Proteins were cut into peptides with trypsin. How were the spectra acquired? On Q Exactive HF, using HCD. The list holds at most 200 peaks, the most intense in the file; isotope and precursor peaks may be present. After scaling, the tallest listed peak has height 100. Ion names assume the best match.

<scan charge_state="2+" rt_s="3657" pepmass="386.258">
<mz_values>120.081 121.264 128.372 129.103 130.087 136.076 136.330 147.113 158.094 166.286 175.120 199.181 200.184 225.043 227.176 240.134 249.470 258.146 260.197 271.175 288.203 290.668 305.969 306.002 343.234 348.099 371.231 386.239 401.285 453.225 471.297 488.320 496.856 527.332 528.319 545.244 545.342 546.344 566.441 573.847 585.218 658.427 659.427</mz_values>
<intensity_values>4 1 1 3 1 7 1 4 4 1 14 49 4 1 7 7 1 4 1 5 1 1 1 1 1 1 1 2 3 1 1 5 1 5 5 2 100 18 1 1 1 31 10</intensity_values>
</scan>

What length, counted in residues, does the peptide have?
Its length is 7 residues.

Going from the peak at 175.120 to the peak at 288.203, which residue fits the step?
A difference of 113.083 is observed; it matches leucine or isoleucine (L/I), residue mass 113.084.

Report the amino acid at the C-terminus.
Arginine, R.

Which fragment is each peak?
175.120 -> y1, 288.203 -> y2, 401.285 -> y3, 488.320 -> y4, 545.342 -> y5, 658.427 -> y6, 227.176 -> b2, 371.231 -> b4, 158.094 -> y1-NH3, 271.175 -> y2-NH3, 471.297 -> y4-NH3, 527.332 -> y5-H2O, 528.319 -> y5-NH3, 199.181 -> a2, 343.234 -> a4, 240.134 -> int. LGS-H2O, 258.146 -> int. LGS, 200.184 -> a2 13C, 546.344 -> y5 13C, 659.427 -> y6 13C

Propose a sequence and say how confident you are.
LLGSLLR
Match confidence: very strong

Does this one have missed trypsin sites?
Count: 0.

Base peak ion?
m/z 545.342 is y5: the last 5 residues (GSLLR), charge 1+.

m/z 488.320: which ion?
The peak at m/z 488.320 is the ion y4, which here means the last 4 residues (SLLR), charge 1+.